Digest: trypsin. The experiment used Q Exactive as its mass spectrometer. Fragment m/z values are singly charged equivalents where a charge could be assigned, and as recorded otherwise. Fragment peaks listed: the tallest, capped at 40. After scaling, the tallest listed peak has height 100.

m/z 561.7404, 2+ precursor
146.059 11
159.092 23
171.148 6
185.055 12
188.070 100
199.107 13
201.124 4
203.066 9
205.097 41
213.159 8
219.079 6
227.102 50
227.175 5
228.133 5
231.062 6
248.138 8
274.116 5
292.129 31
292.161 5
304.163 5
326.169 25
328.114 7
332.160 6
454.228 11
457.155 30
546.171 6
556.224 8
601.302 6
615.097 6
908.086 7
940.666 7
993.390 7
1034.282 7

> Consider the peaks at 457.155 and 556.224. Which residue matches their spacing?
Gap of 99.069 observed, consistent with residue mass 99.068 for valine (V).

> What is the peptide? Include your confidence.
DDPEVQFSW - near certain, 99%

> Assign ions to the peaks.
205.097 -> y1, 292.129 -> y2, 457.155 -> b4, 326.169 -> int(PEV), 159.092 -> imm W, 454.228 -> int(PEVQ), 203.066 -> a2, 556.224 -> b5, 328.114 -> b3, 601.302 -> int(PEVQF), 231.062 -> b2, 274.116 -> y2-H2O

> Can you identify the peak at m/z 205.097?
m/z 205.097 is labelled y1, which refers to the last residue (W), charge 1+.